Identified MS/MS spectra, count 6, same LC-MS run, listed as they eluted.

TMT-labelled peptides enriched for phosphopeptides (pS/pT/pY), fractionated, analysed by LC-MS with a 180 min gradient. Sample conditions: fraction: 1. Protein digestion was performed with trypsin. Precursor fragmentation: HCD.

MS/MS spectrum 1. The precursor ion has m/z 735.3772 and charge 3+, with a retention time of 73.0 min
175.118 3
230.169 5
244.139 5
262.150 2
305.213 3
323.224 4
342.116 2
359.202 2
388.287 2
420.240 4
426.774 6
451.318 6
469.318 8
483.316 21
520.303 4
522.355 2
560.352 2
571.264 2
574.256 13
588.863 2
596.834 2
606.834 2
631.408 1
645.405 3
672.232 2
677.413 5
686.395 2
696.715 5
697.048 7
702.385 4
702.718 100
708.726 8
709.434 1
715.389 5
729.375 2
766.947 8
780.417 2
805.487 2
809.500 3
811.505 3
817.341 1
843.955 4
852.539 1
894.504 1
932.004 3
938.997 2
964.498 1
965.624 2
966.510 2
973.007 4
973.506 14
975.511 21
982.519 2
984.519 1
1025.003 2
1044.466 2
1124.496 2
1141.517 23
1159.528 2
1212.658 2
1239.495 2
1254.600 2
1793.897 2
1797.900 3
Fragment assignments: 175.118 = y1 | 342.116 = y2 | 672.232 = y5 | 1239.495 = y11 | 420.240 = b1 | 852.539 = b2 | 426.774 = b2++ | 965.624 = b3 | 483.316 = b3++ | 560.352 = b5++ | 588.863 = b6++ | 645.405 = b7++ | 709.434 = b8++ | 766.947 = b9++ | 932.004 = b12++ | 244.139 = y2-H3PO4 | 574.256 = y5-H3PO4 | 817.341 = y7-H3PO4 | 1044.466 = y10-H3PO4 | 1141.517 = y11-H3PO4 | 571.264 = y11-H3PO4++ | 1254.600 = y12-H3PO4 | 843.955 = y13-H3PO4++ | 966.510 = b13-H3PO4++ | 702.718 = parent-H3PO4+++ | 729.375 = parent-H2O+++ | 305.213 = cleaved tag
Top hit: [+304.2071]-DK[+304.2071]IPGGLQDSQDS[+79.9663]R
Estimated probability: 98%
Calculated mass: 2203.1131 Da; Error: -1.5 ppm; Backbone bonds with an ion: 10 of 13; Precursor neutral mass: 2203.110 Da; Stretches of unproven order: P4-G5, S10-D12

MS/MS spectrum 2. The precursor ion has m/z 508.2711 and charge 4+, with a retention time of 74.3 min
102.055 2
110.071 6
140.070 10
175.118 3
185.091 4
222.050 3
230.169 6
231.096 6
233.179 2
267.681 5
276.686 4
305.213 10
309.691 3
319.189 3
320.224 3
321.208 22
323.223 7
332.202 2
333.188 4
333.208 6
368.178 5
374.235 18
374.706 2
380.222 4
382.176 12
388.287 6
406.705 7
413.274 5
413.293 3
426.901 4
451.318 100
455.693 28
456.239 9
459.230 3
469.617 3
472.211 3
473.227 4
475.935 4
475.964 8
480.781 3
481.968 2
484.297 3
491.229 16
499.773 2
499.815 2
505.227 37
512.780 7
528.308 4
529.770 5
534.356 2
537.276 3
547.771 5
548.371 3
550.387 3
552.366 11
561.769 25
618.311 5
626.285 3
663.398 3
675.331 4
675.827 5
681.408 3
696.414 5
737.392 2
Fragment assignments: 451.318 = y1 | 552.366 = y2 | 276.686 = y2++ | 472.211 = b1 | 626.285 = b3 | 382.176 = b4++ | 455.693 = b5++ | 505.227 = b6++ | 561.769 = b7++ | 618.311 = b8++ | 675.827 = b9++ | 534.356 = y2-H2O | 267.681 = y2-H2O++ | 663.398 = y3-NH3 | 332.202 = y3-NH3++ | 528.308 = b3-H3PO4 | 333.188 = b4-H3PO4++ | 406.705 = b5-H3PO4++ | 456.239 = b6-H3PO4++ | 512.780 = b7-H3PO4++ | 110.071 = imm(H) | 305.213 = cleaved tag
Top hit: [+304.2071]-S[+79.9663]PGHM[+15.9949]VILDQTK[+304.2071]
Estimated probability: 99%
Calculated mass: 2029.0565 Da; Error: -0.6 ppm; Backbone bonds with an ion: 10 of 11; Precursor neutral mass: 2029.055 Da; Stretches of unproven order: P2-G3

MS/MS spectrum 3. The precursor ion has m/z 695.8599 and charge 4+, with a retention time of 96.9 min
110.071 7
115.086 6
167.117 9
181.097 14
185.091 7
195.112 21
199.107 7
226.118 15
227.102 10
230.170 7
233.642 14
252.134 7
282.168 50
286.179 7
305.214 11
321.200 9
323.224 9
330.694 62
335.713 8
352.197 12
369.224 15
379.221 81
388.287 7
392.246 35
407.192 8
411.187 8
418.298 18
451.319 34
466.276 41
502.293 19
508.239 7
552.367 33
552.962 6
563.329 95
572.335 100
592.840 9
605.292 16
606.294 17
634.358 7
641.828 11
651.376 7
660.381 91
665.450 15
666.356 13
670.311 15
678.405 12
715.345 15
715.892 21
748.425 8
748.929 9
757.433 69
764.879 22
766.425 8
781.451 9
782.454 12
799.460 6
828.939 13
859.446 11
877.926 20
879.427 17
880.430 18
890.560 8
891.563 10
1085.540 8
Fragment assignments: 369.224 = y3 | 466.276 = y4 | 233.642 = y4++ | 563.329 = y5 | 282.168 = y5++ | 660.381 = y6 | 330.694 = y6++ | 757.433 = y7 | 379.221 = y7++ | 392.246 = b1 | 670.311 = b3 | 641.828 = b9++ | 715.345 = b10++ | 764.879 = b11++ | 877.926 = b13++ | 352.197 = y3-NH3 | 572.335 = b3-H3PO4 | 592.840 = b9-H3PO4++ | 666.356 = b10-H3PO4++ | 715.892 = b11-H3PO4++ | 828.939 = b13-H3PO4++ | 167.117 = internal PP-CO | 181.097 = internal PT-H2O | 195.112 = internal PP | 199.107 = internal PT | 227.102 = internal PE | 110.071 = imm(H) | 305.214 = cleaved tag
Top hit: [+304.2071]-SPT[+79.9663]PPPALHM[+15.9949]VPEPTAPPPPPPR
Estimated probability: 98%
Calculated mass: 2779.4093 Da; Error: +0.4 ppm; Backbone bonds with an ion: 11 of 22; Precursor neutral mass: 2779.410 Da; Stretches of unproven order: P2-T3, P4-H9, P12-E13, P14-A16, P21-R23

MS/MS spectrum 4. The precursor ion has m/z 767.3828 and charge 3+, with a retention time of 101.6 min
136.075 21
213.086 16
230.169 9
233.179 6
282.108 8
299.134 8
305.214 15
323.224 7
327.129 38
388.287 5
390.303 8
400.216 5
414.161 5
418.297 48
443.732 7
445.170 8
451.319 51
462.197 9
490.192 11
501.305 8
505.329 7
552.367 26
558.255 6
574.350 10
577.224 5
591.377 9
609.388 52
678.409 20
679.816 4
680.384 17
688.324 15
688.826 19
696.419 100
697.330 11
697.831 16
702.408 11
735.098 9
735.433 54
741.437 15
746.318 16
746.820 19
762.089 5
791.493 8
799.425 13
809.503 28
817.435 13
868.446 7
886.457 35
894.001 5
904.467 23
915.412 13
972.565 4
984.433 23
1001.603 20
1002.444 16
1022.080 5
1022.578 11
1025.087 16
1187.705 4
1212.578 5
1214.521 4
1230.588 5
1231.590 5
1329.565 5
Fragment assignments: 451.319 = y1 | 552.367 = y2 | 609.388 = y3 | 696.419 = y4 | 809.503 = y5 | 972.565 = y6 | 418.297 = b1 | 505.329 = b2 | 915.412 = b5 | 1002.444 = b6 | 1214.521 = b8 | 591.377 = y3-H2O | 678.409 = y4-H2O | 791.493 = y5-H2O | 574.350 = b3-H3PO4 | 702.408 = b4-H3PO4 | 817.435 = b5-H3PO4 | 904.467 = b6-H3PO4 | 984.433 = b6-H2O | 1230.588 = b9-H3PO4 | 390.303 = a1 | 213.086 = internal PD | 327.129 = internal PDN | 414.161 = internal SPDN | 490.192 = internal PDNY | 136.075 = imm(Y) | 305.214 = cleaved tag | 1231.590 = b9-H3PO4 13C
Top hit: [+304.2071]-ISS[+79.9663]QDSPDNYLSGTK[+304.2071]
Estimated probability: 95%
Calculated mass: 2299.1230 Da; Error: +1.5 ppm; Backbone bonds with an ion: 11 of 14; Precursor neutral mass: 2299.127 Da; Stretches of unproven order: S3-D5, P7-D8

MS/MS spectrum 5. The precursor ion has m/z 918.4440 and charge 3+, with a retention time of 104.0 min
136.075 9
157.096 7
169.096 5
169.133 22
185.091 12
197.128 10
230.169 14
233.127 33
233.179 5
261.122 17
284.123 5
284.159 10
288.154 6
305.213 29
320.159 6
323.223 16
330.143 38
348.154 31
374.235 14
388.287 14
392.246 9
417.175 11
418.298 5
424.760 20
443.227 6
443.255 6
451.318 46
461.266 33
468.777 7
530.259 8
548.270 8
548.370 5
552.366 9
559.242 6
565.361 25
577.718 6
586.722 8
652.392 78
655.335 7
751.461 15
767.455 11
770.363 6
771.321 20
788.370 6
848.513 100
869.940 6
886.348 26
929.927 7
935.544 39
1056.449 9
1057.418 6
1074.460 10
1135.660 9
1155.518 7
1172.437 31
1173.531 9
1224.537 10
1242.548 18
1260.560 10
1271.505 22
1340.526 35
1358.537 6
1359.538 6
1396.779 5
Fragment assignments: 451.318 = y1 | 565.361 = y2 | 652.392 = y3 | 751.461 = y4 | 848.513 = y5 | 424.760 = y5++ | 935.544 = y6 | 1135.660 = y8 | 392.246 = b1 | 559.242 = b2 | 771.321 = b4 | 886.348 = b5 | 1057.418 = b7 | 1172.437 = b8 | 1271.505 = b9 | 1358.537 = b10 | 461.266 = b2-H3PO4 | 788.370 = b5-H3PO4 | 1074.460 = b8-H3PO4 | 1173.531 = b9-H3PO4 | 1260.560 = b10-H3PO4 | 1340.526 = b10-H2O | 157.096 = internal SP-CO | 169.133 = internal PV-CO | 185.091 = internal SP | 197.128 = internal PV | 233.127 = internal PY-CO | 261.122 = internal PY | 284.159 = internal VSP | 288.154 = internal SLS | 330.143 = internal SPY-H2O | 348.154 = internal SPY | 548.270 = internal PYSLS | 136.075 = imm(Y) | 305.213 = cleaved tag | 1359.538 = b10 13C
Top hit: [+304.2071]-SS[+79.9663]PDDGNDVSPYSLSPVSNK[+304.2071]
Estimated probability: 90%
Competing matches: [+304.2071]-S[+79.9663]SPDDGNDVSPYSLSPVSNK[+304.2071] (prob. 5%)
The fragments leave the site open.
Calculated mass: 2752.3090 Da; Error: +0.4 ppm; Backbone bonds with an ion: 15 of 19; Precursor neutral mass: 2752.310 Da; Stretches of unproven order: P3-D4, G6-N7, P11-Y12, S13-L14

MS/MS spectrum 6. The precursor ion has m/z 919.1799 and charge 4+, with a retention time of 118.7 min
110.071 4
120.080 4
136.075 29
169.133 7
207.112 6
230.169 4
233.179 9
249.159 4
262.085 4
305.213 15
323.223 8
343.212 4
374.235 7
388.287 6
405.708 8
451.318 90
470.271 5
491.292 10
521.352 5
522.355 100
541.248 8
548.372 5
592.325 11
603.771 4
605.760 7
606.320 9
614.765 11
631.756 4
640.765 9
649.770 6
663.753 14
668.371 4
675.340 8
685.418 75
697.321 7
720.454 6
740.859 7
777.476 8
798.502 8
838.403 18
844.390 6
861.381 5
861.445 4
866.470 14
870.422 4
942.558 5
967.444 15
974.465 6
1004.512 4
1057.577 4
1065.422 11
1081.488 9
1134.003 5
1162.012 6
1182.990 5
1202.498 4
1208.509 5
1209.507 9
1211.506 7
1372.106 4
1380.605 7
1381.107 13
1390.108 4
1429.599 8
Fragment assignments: 451.318 = y1 | 522.355 = y2 | 685.418 = y3 | 343.212 = y3++ | 798.502 = y4 | 942.558 = y6 | 1057.577 = y7 | 870.422 = y22+++ | 491.292 = b1 | 606.320 = b2 | 1065.422 = b5 | 675.340 = b3-H3PO4 | 838.403 = b4-H3PO4 | 967.444 = b5-H3PO4 | 1081.488 = b6-H3PO4 | 1162.012 = b18-H3PO4++ | 1202.498 = b18-NH3++ | 1429.599 = b23-H2O++ | 262.085 = internal NM[+15.9949] | 110.071 = imm(H) | 136.075 = imm(Y) | 305.213 = cleaved tag
Top hit: [+304.2071]-WDS[+79.9663]YENM[+15.9949]SADGEVLHTQGPVDGSLYAK[+304.2071]
Estimated probability: 99%
Calculated mass: 3672.6941 Da; Error: -1.0 ppm; Backbone bonds with an ion: 9 of 26; Precursor neutral mass: 3672.690 Da; Stretches of unproven order: S3-E5, N6-V20, G22-S23